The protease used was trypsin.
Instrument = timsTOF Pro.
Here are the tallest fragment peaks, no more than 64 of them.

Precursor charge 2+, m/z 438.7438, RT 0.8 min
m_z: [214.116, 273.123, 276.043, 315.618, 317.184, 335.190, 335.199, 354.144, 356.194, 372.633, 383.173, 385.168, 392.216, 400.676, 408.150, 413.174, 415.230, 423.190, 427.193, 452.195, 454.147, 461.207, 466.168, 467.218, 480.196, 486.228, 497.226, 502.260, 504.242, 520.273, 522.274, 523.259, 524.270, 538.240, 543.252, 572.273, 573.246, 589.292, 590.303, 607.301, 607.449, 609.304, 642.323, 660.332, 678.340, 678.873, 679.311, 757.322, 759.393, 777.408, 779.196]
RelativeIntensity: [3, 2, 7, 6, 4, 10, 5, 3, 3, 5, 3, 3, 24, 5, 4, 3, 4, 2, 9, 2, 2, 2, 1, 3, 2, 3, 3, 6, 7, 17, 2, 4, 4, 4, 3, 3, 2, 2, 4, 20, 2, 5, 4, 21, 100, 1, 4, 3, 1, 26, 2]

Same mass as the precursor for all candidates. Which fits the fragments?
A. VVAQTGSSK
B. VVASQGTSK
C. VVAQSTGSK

Option: B; peptide: VVASQGTSK.

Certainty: confident, 99%
Ions assigned: 335.19 y3, 392.22 y4, 520.27 y5, 607.30 y6, 678.34 y7, 777.41 y8, 317.18 y3-H2O, 502.26 y5-H2O, 589.29 y6-H2O, 660.33 y7-H2O, 759.39 y8-H2O